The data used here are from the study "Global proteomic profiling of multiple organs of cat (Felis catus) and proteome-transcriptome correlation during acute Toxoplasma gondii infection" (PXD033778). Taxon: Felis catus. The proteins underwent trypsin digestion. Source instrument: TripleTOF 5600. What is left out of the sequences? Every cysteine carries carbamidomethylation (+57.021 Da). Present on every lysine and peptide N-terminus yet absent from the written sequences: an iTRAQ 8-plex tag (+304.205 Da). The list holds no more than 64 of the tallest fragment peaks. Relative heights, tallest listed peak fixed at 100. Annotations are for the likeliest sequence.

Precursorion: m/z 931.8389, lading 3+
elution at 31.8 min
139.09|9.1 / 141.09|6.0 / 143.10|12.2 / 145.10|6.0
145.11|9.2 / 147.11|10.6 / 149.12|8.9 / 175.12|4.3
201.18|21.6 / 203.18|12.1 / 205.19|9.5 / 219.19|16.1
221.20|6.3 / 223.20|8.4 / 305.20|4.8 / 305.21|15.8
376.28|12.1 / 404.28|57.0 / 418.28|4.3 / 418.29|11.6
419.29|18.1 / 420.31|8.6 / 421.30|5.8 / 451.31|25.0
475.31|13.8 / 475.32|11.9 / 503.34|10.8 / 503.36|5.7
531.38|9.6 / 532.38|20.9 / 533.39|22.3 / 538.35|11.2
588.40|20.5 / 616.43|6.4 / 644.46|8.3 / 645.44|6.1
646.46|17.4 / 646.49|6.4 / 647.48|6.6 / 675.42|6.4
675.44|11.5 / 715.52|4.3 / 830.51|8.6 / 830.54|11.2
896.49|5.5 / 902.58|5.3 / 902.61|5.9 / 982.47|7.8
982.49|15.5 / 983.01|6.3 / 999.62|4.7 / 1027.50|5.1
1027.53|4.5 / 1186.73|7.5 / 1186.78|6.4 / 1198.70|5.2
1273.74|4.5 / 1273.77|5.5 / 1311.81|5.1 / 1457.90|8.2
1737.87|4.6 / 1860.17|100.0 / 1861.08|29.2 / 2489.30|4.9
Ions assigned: 404.28: b1; 305.21: whole tag; 982.49: y14^2+; 376.28: a1; 830.54: b5; 503.34: b2; 616.43: b3; 1737.87: y12; 175.12: y1; 715.52: b4
Rank 1: VVIVDPETGKEMSVYEAYR (highly likely)
Modifications: only the fixed ones | Formula: C111[13C]14H201N29[15N]2O38S | Cleavages seen: 7 of 18 | Source protein: Plectin (PYGM, A0ABI7VTX6) | Protein positions: 4527-4545 | Organism: Felis catus | Neutral mass: 2792.495 Da | Order taken from the database: P6-E7, T8-Y18